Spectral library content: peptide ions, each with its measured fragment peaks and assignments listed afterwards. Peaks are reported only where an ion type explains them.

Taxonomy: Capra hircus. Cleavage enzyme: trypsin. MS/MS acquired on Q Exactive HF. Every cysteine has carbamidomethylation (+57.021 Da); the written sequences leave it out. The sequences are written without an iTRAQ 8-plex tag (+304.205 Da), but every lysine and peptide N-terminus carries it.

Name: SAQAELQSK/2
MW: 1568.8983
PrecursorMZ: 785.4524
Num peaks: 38
101.071 126 imm. Q
102.056 73 imm. E
200.103 66 internal AQ
201.086 62 internal AE
242.151 93 internal LQ
329.145 62 internal QAE
364.245 83 a1
392.241 638 b1
435.283 117 a2
445.267 148 b2-18
451.315 306 y1
463.276 432 b2
538.347 378 y2
563.339 172 a3
573.324 57 b3-18
591.336 781 b3
634.381 119 a4
644.367 41 b4-18
649.377 101 y3-17
662.374 442 b4
666.403 161 y3
763.417 178 a5
773.403 54 b5-18
776.438 64 precursor-18^2
779.492 205 y4
791.416 999 b5
876.500 90 a6
886.496 47 b6-18
887.476 37 b6-17
904.505 357 b6
908.528 92 y5
979.575 159 y6
1014.551 38 b7-18
1032.560 278 b7
1101.578 55 b8-18
1107.614 58 y7
1119.591 60 b8
1178.661 95 y8
Conf.: 99%

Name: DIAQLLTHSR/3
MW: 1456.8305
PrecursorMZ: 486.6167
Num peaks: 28
101.071 228 imm. Q
110.071 223 imm. H
112.087 22 imm. R-17
175.119 141 y1
200.106 72 y3^2
225.100 38 internal HS
239.114 104 internal TH
250.633 28 y4^2
262.151 74 y2
305.211 33 whole tag
382.184 72 y3-17
399.212 115 y3
419.235 50 y7-17^2
420.235 999 b1
483.234 43 y4-17
500.257 264 y4
505.324 75 a2
533.320 397 b2
576.357 23 a3
595.329 23 y5-18
596.325 44 y5-17
604.358 253 b3
613.343 192 y5
726.428 121 y6
732.416 150 b4
837.464 27 y7-17
838.463 29 y7-17 isotope
854.491 38 y7
Conf.: 99%

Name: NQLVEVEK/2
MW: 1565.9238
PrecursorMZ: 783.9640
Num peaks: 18
305.210 363 whole tag
419.250 691 b1
451.314 477 y1
519.311 152 a2
547.309 999 b2
580.356 210 y2
632.394 207 a3
643.377 90 b3-17
660.391 824 b3
679.426 217 y3
759.464 437 b4
775.456 91 precursor-17^2
808.472 206 y4
871.479 134 b5-17
888.508 650 b5
907.538 138 y5
987.580 212 b6
1116.604 109 b7
Conf.: 99%

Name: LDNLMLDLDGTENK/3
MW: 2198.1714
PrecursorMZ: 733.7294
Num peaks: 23
102.055 90 imm. E
104.053 483 imm. M
131.081 44 internal GT-28
141.066 60 internal GT-18
159.077 53 internal GT
201.124 166 internal LD-28
229.118 203 internal LD
286.140 46 internal LDG
305.209 217 whole tag
360.160 87 internal MLD
418.293 241 b1
451.315 496 y1
533.320 380 b2
565.358 260 y2
647.361 999 b3
676.389 100 y3-18
694.398 140 y3
760.447 949 b4
795.447 41 y4
852.474 147 y5
891.486 509 b5
967.496 104 y6
1119.603 359 b7
Conf.: 99%

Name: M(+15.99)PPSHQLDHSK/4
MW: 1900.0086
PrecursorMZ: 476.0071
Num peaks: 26
101.071 63 imm. Q
110.071 999 imm. H
282.145 21 internal PPS
322.153 28 internal PSH
338.207 34 y3^2
353.154 35 internal SHQ
426.717 30 b5-18^2
435.727 43 b5^2
451.314 127 y1
452.245 347 b1
499.754 57 b6^2
507.285 24 y6-18^2
507.780 30 y6-17^2
520.340 20 y2-18
538.346 179 y2
556.295 22 b7^2
563.291 21 internal PSHQL
575.819 30 y7-18^2
584.823 23 y7^2
613.808 39 b8^2
667.857 20 y9-18^2
669.384 27 b4-64
675.402 72 y3
733.382 33 b4
870.443 22 b5
903.524 37 y5
Conf.: 99%